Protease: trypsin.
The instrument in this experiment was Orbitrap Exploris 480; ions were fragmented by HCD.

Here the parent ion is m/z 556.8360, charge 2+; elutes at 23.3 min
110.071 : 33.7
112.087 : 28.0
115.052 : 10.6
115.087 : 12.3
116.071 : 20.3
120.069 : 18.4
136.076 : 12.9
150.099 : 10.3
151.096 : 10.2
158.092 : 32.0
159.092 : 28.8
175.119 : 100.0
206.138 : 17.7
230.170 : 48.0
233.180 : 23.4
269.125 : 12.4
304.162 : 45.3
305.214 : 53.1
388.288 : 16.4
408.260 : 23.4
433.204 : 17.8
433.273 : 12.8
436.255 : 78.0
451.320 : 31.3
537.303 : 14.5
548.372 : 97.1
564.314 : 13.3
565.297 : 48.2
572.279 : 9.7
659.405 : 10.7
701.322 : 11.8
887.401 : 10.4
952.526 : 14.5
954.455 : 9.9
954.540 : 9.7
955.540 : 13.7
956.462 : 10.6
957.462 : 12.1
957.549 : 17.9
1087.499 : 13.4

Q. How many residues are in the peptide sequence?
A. Number of residues: 7.

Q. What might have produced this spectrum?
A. QPIPEPK[TMTpro]
Est. probability: 90%

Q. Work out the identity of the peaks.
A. 305.214 (intact tag), 408.260 (a4), 436.255 (b4), 451.320 (y1), 537.303 (a5), 548.372 (y2), 565.297 (b5), 659.405 (y3-H2O)

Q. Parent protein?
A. Midasin (MDN1, Q9NU22), residues 1025 to 1031.

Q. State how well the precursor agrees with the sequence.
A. Calculation gives m/z 556.8354, hence an error of +1.1 ppm.

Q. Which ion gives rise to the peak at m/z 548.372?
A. That's y2 at m/z 548.372, in other words the last 2 residues (PK), charge 1+.

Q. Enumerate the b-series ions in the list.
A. b4 and b5.